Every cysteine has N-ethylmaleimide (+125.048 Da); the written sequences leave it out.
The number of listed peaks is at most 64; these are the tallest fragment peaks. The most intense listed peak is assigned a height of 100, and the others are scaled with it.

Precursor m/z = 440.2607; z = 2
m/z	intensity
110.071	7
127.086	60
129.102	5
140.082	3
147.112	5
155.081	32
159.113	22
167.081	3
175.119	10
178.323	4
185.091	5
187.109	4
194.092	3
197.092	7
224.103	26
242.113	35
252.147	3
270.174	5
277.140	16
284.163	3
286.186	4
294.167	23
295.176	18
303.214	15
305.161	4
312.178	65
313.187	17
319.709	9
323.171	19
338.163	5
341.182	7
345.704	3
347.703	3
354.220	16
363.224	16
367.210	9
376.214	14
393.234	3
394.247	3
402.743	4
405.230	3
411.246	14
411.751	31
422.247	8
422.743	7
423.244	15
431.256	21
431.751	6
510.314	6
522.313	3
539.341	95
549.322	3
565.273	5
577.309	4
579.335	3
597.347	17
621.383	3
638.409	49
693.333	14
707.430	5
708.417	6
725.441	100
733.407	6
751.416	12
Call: GPSVVHRK
Reliability: very high
Other possibilities: nothing close
Mods: none | Precursor mass error: -2.0 ppm | Matched intensity: 74% | Bonds covered: 6 of 7 | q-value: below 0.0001 | Peptide ends: one end was not made by the enzyme | Order not shown by the fragments: V5-H6
Assigned peaks:
imm(H) 110.071
a2 127.086
y1-H2O 129.102
y1 147.112
b2 155.081
internal-SV-CO 159.113
internal-PS-H2O 167.081
internal-PS 185.091
internal-SV 187.109
b3-H2O 224.103
b3 242.113
y4^2 270.174
internal-PSV 284.163
y2-NH3 286.186
internal-HR 294.167
y2 303.214
a4 313.187
y5^2 319.709
b4-H2O 323.171
b4 341.182
y6-H2O^2 354.220
y6^2 363.224
b7^2 367.210
internal-VHR 393.234
y7-H2O^2 402.743
y7^2 411.751
y3-NH3 423.244
prec-H2O^2 431.256
prec-NH3^2 431.751
y4-NH3 522.313
y4 539.341
b6 577.309
y5-NH3 621.383
y5 638.409
y6-H2O 707.430
y6-NH3 708.417
y6 725.441
b7 733.407

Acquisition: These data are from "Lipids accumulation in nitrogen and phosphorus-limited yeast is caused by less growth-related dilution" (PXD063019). The study's record names Yarrowia lipolytica and Rhodotorula toruloides. Recorded for this sample: strain: IFO0880; material: cells; method: label-free data-dependent acquisition, Orbitrap Fusion Lumos. Protein digestion was performed with trypsin. These are HCD spectra.